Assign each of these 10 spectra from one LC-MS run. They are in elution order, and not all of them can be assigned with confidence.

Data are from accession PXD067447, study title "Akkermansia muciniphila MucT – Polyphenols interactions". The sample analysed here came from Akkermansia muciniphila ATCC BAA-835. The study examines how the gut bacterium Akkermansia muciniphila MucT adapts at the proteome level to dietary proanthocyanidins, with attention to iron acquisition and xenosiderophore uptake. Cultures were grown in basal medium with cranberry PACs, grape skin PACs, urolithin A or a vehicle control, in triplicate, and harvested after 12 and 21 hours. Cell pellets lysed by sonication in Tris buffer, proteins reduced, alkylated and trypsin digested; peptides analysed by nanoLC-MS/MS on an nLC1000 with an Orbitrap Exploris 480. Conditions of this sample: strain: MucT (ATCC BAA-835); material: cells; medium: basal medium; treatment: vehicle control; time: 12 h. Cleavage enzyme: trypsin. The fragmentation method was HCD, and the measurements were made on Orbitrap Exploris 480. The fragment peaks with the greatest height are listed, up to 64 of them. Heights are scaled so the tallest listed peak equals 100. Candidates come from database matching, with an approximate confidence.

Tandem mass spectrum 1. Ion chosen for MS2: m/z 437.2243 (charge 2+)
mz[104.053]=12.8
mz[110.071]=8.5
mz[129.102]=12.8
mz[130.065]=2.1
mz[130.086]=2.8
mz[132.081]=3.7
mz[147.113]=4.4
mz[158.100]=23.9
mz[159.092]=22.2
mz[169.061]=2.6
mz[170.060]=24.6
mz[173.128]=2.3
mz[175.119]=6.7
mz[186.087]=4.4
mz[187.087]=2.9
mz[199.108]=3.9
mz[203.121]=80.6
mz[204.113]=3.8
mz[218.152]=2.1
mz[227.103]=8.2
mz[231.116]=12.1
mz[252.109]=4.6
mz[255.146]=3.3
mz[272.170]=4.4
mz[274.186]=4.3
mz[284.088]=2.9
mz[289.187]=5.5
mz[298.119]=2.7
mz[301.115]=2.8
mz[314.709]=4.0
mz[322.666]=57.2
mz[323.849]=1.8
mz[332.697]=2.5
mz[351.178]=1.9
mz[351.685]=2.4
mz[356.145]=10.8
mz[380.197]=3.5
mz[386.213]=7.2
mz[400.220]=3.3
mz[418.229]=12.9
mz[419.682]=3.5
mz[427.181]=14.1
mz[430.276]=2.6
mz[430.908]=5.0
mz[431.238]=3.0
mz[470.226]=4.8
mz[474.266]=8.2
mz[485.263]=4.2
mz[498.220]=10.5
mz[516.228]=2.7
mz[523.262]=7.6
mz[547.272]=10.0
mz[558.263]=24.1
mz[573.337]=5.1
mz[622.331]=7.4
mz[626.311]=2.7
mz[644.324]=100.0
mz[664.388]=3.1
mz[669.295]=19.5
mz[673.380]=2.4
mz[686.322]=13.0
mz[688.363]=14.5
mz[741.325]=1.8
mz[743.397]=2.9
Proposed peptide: GQDVAEVR (confidence 90%)
Calculated monoisotopic mass: 872.4352 Da; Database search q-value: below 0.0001; Protein: GreA/GreB family elongation factor (Amuc_0531, B2UNZ9); Protein positions: 403-410; Taxon: Akkermansia muciniphila
Peak identities: 169.061 is b2-NH3 | 175.119 is y1 | 186.087 is b2 | 274.186 is y2 | 284.088 is b3-NH3 | 301.115 is b3 | 474.266 is y4 | 573.337 is y5 | 688.363 is y6
Probably co-isolated: MVPEEAAK (2+), giving 147.113 is y1 | 218.152 is y2 | 231.116 is b2 | 289.187 is y3 | 418.229 is y4 | 547.272 is y5 | 644.324 is y6 | 743.397 is y7

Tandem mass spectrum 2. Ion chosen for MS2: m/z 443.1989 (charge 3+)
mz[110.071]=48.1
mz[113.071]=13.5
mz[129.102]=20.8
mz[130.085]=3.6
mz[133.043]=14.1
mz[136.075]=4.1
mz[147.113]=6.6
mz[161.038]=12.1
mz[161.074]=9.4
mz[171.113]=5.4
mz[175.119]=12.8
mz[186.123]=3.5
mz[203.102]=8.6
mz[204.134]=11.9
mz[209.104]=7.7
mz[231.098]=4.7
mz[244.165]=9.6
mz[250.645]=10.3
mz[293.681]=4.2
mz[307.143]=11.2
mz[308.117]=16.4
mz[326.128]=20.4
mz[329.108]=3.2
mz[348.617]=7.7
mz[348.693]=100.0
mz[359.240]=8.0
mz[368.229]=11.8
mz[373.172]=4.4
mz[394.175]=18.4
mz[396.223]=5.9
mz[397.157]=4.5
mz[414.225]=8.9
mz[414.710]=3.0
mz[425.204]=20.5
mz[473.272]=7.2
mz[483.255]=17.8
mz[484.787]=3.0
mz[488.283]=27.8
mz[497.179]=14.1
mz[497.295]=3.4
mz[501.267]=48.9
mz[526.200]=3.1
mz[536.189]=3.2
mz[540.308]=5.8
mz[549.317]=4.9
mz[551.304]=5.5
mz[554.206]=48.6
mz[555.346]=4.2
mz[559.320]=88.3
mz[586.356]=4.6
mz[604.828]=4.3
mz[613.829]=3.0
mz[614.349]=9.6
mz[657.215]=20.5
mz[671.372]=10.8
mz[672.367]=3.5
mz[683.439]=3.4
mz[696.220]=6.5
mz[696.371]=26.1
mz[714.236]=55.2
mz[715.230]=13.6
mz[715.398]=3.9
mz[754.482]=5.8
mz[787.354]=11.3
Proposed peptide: KLGDSLGCGCSCGK (confidence 99%)
Calculated monoisotopic mass: 1326.5730 Da; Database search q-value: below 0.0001; Protein: Glyceraldehyde-3-phosphate dehydrogenase (Amuc_1417, B2UKW7); Protein positions: 328-341; Taxon: Akkermansia muciniphila
Peak identities: 129.102 is y1-H2O | 130.085 is y1-NH3 | 147.113 is y1 | 186.123 is y2-H2O | 204.134 is y2 | 307.143 is y3 | 329.108 is y7++ | 348.617 is y8-H2O++ | 373.172 is int. LGDS | 394.175 is y4 | 396.223 is b4-H2O | 473.272 is a5 | 483.255 is b5-H2O | 497.179 is y5 | 501.267 is b5 | 554.206 is y6 | 586.356 is a6 | 614.349 is b6 | 657.215 is y7 | 671.372 is b7 | 696.220 is y8-H2O | 714.236 is y8

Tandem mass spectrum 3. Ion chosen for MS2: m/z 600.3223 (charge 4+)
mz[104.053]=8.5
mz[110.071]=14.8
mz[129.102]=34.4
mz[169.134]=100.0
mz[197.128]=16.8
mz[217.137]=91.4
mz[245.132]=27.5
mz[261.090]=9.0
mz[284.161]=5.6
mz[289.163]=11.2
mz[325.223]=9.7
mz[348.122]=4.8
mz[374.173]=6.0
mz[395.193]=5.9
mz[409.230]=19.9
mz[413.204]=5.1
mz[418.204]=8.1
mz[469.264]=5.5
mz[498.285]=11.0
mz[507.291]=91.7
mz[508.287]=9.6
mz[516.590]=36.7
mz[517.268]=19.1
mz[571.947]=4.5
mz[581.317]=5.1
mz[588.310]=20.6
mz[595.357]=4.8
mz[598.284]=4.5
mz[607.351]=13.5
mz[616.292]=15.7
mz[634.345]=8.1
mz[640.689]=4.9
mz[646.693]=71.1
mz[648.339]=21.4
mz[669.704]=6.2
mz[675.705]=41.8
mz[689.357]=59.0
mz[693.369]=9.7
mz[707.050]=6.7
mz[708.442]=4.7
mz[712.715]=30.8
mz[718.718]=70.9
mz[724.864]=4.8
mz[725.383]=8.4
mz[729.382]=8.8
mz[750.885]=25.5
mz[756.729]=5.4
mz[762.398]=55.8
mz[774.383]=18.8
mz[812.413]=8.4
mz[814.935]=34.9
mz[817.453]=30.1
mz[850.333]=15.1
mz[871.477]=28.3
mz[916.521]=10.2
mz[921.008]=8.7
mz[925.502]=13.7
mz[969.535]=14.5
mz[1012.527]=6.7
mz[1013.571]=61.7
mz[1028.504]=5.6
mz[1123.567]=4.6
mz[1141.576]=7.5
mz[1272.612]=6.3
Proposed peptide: LMESPVLKDGDSIPVKTAVEGGR (confidence 99%)
Calculated monoisotopic mass: 2397.2574 Da; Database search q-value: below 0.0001; Protein: Glycosyl hydrolase family 98 putative carbohydrate binding module (Amuc_1438, B2UKY7); Protein positions: 590-612; Taxon: Akkermansia muciniphila
Peak identities: 104.053 is imm M | 169.134 is int. PV-CO | 197.128 is int. PV | 217.137 is a2 | 245.132 is b2 | 261.090 is int. ME | 284.161 is int. SPV | 289.163 is y3 | 325.223 is int. PVK | 348.122 is int. MES | 374.173 is b3 | 409.230 is y8++ | 413.204 is int. ESPV | 418.204 is y4 | 498.285 is y10-H2O++ | 507.291 is y10++ | 517.268 is y5 | 581.317 is y17+++ | 588.310 is y6 | 607.351 is y12++ | 646.693 is y19+++ | 675.705 is y20+++ | 689.357 is y7 | 693.369 is y14++ | 718.718 is y21+++ | 750.885 is y15++ | 762.398 is y22+++ | 814.935 is y16++ | 817.453 is y8 | 871.477 is y17++ | 916.521 is y9 | 921.008 is y18++ | 969.535 is y19++ | 1013.571 is y10 | 1272.612 is b12

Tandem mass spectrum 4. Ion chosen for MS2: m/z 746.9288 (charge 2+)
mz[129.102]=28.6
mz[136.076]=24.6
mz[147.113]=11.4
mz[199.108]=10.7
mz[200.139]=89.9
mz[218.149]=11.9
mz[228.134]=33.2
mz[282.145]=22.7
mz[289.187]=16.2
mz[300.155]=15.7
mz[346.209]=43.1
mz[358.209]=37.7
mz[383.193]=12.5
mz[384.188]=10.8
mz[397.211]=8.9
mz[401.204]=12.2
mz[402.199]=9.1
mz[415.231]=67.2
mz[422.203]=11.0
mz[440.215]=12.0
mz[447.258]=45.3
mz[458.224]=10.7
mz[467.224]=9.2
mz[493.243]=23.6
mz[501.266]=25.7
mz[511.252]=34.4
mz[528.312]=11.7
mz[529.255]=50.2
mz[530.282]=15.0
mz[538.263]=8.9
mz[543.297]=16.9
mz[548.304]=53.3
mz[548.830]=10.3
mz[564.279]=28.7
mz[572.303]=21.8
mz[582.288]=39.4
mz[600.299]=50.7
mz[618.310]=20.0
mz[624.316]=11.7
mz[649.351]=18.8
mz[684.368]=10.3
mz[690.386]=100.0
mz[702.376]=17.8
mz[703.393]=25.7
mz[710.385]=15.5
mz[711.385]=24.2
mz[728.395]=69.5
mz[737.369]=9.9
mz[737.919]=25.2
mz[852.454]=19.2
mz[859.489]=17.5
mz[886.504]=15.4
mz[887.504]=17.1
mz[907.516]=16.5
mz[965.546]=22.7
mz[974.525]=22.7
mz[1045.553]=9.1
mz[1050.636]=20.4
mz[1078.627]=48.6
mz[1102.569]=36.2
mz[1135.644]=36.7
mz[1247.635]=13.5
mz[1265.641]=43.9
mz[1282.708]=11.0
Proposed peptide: IPADRIGELIGPGGK (confidence 99%)
Calculated monoisotopic mass: 1491.8409 Da; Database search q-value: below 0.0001; Protein: Polyribonucleotide nucleotidyltransferase (pnp, B2UNA9); Protein positions: 566-580; Taxon: Akkermansia muciniphila
Peak identities: 129.102 is y1-H2O | 147.113 is y1 | 282.145 is int. IGE-H2O | 300.155 is int. IGE | 358.209 is y4 | 397.211 is b4 | 415.231 is y5 | 528.312 is y6 | 548.830 is y11++ | 690.386 is y14++ | 737.919 is parent-H2O++ | 852.454 is b8 | 965.546 is b9 | 1050.636 is a10 | 1078.627 is b10 | 1135.644 is b11 | 1282.708 is y13

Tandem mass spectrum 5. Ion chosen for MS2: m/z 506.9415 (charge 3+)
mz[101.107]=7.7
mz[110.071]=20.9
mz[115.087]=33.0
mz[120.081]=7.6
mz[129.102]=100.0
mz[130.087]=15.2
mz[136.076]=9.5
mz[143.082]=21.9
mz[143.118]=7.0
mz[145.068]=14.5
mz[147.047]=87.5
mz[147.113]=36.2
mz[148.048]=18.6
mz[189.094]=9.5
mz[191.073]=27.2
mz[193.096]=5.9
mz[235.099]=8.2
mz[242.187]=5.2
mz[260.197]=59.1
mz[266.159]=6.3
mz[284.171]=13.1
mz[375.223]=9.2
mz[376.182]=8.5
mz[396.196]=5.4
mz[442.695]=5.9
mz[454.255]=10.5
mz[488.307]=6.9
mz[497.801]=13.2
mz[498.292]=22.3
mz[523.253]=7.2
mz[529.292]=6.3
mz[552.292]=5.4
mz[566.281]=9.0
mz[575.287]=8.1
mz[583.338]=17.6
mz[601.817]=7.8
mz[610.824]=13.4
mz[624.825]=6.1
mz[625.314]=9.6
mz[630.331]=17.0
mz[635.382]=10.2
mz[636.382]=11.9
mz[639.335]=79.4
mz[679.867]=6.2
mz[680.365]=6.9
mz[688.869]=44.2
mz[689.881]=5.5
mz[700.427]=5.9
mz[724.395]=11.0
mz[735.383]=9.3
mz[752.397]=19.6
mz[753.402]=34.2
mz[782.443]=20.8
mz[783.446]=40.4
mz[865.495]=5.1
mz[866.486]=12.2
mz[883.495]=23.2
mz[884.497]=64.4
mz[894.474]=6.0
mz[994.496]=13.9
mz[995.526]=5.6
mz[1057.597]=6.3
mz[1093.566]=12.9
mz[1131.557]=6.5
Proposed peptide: AAVGYELDRFLHK (confidence 99%)
Calculated monoisotopic mass: 1517.7991 Da; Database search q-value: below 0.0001; Protein: CHASE2 domain-containing protein (Amuc_1698, B2UM72); Protein positions: 135-147; Taxon: Akkermansia muciniphila
Peak identities: 101.107 is imm K | 110.071 is imm H | 115.087 is a2 | 120.081 is imm F | 129.102 is y1-H2O | 130.087 is y1-NH3 | 136.076 is imm Y | 143.082 is b2 | 147.113 is y1 | 266.159 is y2-H2O | 284.171 is y2 | 529.292 is y8++ | 601.817 is y9-H2O++ | 610.824 is y9++ | 630.331 is y10-H2O++ | 639.335 is y10++ | 679.867 is y11-H2O++ | 680.365 is y11-H2O++ isotope | 688.869 is y11++ | 700.427 is y5
Probably co-isolated: KTFFLDLK (2+), giving 260.197 is y2 | 375.223 is y3 | 488.307 is y4 | 752.397 is b6 | 782.443 is y6 | 883.495 is y7

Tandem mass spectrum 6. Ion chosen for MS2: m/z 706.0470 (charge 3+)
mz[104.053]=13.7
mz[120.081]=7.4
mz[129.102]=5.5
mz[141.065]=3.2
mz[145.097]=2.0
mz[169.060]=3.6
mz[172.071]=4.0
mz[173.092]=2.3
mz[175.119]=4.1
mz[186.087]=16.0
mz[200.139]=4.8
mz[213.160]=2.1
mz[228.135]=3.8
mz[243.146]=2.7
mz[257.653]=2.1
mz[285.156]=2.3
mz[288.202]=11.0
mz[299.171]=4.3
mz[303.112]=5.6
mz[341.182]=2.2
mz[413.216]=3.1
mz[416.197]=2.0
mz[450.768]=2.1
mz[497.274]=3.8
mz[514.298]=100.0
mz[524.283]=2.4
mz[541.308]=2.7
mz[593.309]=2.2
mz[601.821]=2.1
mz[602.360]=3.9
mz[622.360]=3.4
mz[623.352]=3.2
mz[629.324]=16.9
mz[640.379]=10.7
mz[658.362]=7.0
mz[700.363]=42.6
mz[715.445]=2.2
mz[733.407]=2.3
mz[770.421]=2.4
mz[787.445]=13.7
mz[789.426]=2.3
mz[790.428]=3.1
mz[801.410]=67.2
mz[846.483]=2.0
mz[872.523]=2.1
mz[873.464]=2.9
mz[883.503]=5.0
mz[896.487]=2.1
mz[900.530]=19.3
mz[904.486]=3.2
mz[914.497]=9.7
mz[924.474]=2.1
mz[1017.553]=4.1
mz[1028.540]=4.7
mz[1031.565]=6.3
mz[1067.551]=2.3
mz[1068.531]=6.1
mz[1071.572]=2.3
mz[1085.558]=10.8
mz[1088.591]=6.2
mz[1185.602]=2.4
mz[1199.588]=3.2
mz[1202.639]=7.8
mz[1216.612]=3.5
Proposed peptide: ANLNKVFLMGNLTADPELR (confidence 99%)
Calculated monoisotopic mass: 2115.1147 Da; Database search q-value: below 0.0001; Protein: Single-stranded DNA-binding protein (Amuc_1863, B2UN66); Protein positions: 2-20; Taxon: Akkermansia muciniphila
Peak identities: 104.053 is imm M | 120.081 is imm F | 145.097 is int. TA-CO | 169.060 is b2-NH3 | 172.071 is int. GN | 173.092 is int. TA | 175.119 is y1 | 186.087 is b2 | 200.139 is int. NL-CO | 228.135 is int. NL | 243.146 is int. NK | 257.653 is y4++ | 285.156 is int. GNL | 288.202 is y2 | 299.171 is b3 | 303.112 is int. MGN | 413.216 is b4 | 416.197 is int. LMGN | 450.768 is b8++ | 497.274 is y4-NH3 | 514.298 is y4 | 524.283 is b5-NH3 | 541.308 is b5 | 593.309 is b11-NH3++ | 601.821 is b11++ | 623.352 is b6-NH3 | 629.324 is y5 | 640.379 is b6 | 658.362 is b12++ | 700.363 is y6 | 770.421 is b7-NH3 | 787.445 is b7 | 801.410 is y7 | 883.503 is b8-NH3 | 896.487 is y8-H2O | 900.530 is b8 | 914.497 is y8 | 1028.540 is y9 | 1031.565 is b9 | 1067.551 is y10-H2O | 1068.531 is y10-NH3 | 1071.572 is b10-NH3 | 1085.558 is y10 | 1088.591 is b10 | 1185.602 is b11-NH3 | 1202.639 is b11

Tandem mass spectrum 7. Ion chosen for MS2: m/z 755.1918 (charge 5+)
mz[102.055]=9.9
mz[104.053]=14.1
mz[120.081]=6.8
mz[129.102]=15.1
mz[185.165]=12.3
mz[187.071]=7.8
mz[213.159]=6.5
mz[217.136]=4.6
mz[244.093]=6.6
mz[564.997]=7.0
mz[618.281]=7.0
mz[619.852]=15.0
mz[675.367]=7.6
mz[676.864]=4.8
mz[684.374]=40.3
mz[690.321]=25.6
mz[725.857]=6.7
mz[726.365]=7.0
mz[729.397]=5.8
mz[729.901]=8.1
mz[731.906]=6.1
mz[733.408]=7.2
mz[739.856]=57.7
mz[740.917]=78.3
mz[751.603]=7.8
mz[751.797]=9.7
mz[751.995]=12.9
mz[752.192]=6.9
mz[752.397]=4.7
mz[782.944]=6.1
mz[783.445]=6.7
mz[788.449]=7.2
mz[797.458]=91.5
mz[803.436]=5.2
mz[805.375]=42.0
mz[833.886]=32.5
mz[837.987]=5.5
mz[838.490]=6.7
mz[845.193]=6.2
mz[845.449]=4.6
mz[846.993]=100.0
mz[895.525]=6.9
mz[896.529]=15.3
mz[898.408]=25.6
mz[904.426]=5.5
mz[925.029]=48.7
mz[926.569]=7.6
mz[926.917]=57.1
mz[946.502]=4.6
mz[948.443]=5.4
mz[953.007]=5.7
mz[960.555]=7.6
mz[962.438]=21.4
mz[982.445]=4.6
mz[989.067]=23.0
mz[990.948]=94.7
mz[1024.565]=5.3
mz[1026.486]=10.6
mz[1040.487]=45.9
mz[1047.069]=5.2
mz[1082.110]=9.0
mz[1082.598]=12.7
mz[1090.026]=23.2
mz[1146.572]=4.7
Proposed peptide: ASRPYDVDRDGFVMGEGAGVVILETLEHAQKRGAK (confidence 90%)
Calculated monoisotopic mass: 3770.9162 Da; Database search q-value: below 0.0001; Protein: 3-oxoacyl-[acyl-carrier-protein] synthase 2 (Amuc_1327, B2UKM8); Protein positions: 220-254; Taxon: Akkermansia muciniphila
Peak identities: 102.055 is imm E | 104.053 is imm M | 120.081 is imm F | 129.102 is y1-H2O | 185.165 is int. VI-CO | 187.071 is int. GE | 213.159 is int. VI | 244.093 is int. GEG | 564.997 is y15+++ | 618.281 is b17+++ | 619.852 is y11++ | 675.367 is y12-H2O++ | 684.374 is y12++ | 690.321 is b6 | 731.906 is y13-H2O++ | 739.856 is b13++ | 740.917 is y13++ | 788.449 is y14-H2O++ | 797.458 is y14++ | 805.375 is b14++ | 833.886 is b15++ | 837.987 is y15-H2O++ | 838.490 is y15-H2O++ isotope | 846.993 is y15++ | 895.525 is y8 | 896.529 is y16++ | 898.408 is b16++ | 925.029 is y17++ | 926.917 is b17++ | 960.555 is y18++ | 962.438 is b18++ | 989.067 is y19++ | 990.948 is b19++ | 1024.565 is y9 | 1040.487 is b20++ | 1090.026 is b21++

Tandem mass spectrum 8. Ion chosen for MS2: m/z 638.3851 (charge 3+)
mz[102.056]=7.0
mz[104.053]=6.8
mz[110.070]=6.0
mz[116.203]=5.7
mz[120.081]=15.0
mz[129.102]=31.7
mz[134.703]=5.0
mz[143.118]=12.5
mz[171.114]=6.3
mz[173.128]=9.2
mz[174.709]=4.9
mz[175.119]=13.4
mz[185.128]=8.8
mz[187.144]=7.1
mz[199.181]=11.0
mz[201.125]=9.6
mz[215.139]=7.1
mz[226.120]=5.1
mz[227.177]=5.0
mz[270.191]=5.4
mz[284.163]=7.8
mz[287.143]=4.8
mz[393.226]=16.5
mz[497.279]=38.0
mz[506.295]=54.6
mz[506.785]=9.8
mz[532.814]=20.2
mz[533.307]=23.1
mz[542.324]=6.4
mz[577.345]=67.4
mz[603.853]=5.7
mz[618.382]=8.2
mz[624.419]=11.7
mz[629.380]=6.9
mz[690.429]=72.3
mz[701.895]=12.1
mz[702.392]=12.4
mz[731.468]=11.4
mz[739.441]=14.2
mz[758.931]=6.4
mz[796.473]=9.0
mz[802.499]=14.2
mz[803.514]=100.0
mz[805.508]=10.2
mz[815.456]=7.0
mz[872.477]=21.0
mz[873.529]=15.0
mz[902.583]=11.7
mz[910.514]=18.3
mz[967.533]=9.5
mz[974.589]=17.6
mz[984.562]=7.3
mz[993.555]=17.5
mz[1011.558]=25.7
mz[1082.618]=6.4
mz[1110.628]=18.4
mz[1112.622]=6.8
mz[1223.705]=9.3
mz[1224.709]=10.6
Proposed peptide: LRLLQDGNTVLLALFAR (confidence 99%)
Calculated monoisotopic mass: 1912.1258 Da; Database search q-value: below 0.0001; Protein: LicD family protein (Amuc_1746, B2UMK8); Protein positions: 65-81; Taxon: Akkermansia muciniphila
Peak identities: 120.081 is imm F | 173.128 is int. TV-CO | 175.119 is y1 | 185.128 is int. LA | 199.181 is int. LL-CO | 201.125 is int. TV | 227.177 is int. LL | 270.191 is b2 | 393.226 is y3 | 497.279 is b9-H2O++ | 577.345 is y5 | 603.853 is b11-NH3++ | 624.419 is b5 | 690.429 is y6 | 739.441 is b6 | 796.473 is b7 | 803.514 is y7 | 902.583 is y8 | 910.514 is b8 | 993.555 is b9-H2O | 1011.558 is b9 | 1110.628 is b10 | 1223.705 is b11 | 1224.709 is b11 isotope

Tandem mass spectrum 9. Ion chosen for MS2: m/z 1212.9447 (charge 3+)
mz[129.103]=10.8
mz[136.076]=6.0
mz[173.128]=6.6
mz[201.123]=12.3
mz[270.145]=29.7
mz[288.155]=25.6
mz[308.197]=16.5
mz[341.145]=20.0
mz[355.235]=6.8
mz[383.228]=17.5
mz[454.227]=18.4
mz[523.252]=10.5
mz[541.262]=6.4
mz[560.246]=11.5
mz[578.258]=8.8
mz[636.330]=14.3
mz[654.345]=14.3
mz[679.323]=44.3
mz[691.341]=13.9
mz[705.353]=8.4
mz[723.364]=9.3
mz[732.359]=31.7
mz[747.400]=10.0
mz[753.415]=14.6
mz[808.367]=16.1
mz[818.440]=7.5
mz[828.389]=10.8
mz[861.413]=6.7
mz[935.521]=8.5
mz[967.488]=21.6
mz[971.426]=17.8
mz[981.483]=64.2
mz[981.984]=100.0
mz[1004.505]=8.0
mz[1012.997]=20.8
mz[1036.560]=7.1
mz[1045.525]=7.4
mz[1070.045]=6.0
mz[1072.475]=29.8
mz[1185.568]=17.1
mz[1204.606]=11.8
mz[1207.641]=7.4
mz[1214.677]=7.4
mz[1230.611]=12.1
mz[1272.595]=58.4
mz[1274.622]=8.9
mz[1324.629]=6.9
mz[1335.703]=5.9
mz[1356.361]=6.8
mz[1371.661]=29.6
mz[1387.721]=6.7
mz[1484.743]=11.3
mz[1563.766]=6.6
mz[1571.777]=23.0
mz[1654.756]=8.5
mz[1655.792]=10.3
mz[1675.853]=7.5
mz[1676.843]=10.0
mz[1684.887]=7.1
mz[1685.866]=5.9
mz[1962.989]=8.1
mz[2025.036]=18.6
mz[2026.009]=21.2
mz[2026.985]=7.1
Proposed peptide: (pyro)-QQAPSTIGYADGKYVLPPLPYAYDALEPMLDEK (confidence 60%); something else (confidence 40%)
Peak identities: 129.103 is y1-H2O | 136.076 is imm Y | 578.258 is b6-H2O | 691.341 is b7-H2O | 732.359 is y6 | 861.413 is y7 | 981.483 is y17++ | 981.984 is y17++ isotope | 1045.525 is y9 | 1230.611 is b23-NH3++ | 1571.777 is y28++ | 1654.756 is y14 | 1675.853 is b16 | 1676.843 is b16 isotope

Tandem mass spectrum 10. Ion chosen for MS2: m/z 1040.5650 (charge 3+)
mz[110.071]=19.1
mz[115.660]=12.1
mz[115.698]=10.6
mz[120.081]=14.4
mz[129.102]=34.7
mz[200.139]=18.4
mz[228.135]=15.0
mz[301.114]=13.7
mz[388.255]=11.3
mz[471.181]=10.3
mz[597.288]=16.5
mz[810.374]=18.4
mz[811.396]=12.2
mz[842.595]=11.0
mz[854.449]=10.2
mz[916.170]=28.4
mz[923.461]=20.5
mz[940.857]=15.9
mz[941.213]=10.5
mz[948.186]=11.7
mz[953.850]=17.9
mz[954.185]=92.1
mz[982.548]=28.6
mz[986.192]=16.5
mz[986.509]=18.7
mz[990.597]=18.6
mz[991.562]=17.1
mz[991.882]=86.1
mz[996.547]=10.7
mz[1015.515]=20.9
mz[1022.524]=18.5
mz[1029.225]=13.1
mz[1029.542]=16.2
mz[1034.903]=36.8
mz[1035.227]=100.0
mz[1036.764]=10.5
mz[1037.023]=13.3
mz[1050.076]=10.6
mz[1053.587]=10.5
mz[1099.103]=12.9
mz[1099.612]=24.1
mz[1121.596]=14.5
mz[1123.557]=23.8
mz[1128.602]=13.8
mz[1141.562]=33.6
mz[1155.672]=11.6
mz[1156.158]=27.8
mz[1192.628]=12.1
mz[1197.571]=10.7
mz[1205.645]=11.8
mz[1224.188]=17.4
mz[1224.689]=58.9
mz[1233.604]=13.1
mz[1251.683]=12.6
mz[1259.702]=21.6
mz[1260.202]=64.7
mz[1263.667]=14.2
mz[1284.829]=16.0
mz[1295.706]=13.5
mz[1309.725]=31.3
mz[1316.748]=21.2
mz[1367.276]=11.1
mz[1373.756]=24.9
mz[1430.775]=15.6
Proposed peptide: ANDSTLAHLVVAAKTELEKIREQVQNIE (confidence 90%)
Calculated monoisotopic mass: 3118.6622 Da; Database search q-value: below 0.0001; Protein: YicC family protein (Amuc_1488, B2UL37); Protein positions: 264-291; Taxon: Akkermansia muciniphila
Peak identities: 110.071 is imm H | 301.114 is b3 | 471.181 is b5-H2O | 810.374 is b8 | 923.461 is b9 | 996.547 is b19++ | 1015.515 is y8 | 1022.524 is b10 | 1034.903 is parent-NH3+++ | 1099.103 is y19++ | 1099.612 is y19++ isotope | 1121.596 is b11 | 1128.602 is y9 | 1155.672 is y20++ | 1192.628 is b12 | 1224.188 is y21++ | 1259.702 is b23++ | 1263.667 is b13 | 1373.756 is b14-H2O